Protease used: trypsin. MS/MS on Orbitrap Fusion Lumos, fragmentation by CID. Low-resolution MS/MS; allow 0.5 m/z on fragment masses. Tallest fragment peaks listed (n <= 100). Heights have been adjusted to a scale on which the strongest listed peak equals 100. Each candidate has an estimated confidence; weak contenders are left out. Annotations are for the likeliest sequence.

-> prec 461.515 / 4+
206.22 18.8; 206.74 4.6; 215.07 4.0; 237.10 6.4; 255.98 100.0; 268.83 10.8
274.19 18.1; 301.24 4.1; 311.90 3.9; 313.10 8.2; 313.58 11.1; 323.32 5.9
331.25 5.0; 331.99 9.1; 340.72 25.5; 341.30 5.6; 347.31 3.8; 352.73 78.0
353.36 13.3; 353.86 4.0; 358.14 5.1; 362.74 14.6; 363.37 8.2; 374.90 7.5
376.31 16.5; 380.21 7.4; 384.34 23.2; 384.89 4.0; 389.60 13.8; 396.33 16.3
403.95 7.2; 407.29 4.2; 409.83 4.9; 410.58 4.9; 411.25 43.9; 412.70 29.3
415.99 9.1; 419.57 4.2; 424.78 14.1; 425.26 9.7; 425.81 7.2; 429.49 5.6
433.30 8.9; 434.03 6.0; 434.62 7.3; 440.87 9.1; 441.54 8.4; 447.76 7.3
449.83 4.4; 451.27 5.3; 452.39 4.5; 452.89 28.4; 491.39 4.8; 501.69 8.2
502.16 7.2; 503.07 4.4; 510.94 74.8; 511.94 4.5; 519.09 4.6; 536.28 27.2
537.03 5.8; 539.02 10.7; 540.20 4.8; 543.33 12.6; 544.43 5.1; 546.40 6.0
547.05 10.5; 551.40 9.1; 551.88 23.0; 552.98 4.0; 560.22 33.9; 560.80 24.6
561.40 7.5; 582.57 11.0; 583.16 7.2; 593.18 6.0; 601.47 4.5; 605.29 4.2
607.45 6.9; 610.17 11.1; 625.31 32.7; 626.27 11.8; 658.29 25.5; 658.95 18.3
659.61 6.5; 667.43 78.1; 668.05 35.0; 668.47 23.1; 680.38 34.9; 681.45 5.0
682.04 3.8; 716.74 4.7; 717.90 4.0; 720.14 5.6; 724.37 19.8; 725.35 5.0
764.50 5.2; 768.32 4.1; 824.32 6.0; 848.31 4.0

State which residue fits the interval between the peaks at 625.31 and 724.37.
The two peaks differ by 99.06; this matches valine (V), residue mass 99.07.

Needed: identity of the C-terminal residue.
R = arginine.

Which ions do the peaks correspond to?
206.22: y3(2+) | 274.19: y2 | 301.24: b1 | 340.72: b4(2+) or y9(3+) | 362.74: y6(2+) | 384.34: b5(2+) | 411.25: y3 | 412.70: b6(2+) or y7(2+) | 510.94: b8(2+) | 539.02: y10(2+) | 543.33: b3 | 544.43: b3 isotope | 560.22: b9(2+) | 582.57: y11(2+) | 610.17: b10(2+) | 625.31: y5 | 626.27: y5 isotope | 667.43: b11(2+) | 680.38: b4 | 681.45: b4 isotope | 724.37: y6 | 725.35: y6 isotope

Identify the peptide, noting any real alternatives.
{"[+229.1629]-ALEHSGPVVVDVHVR": 0.99}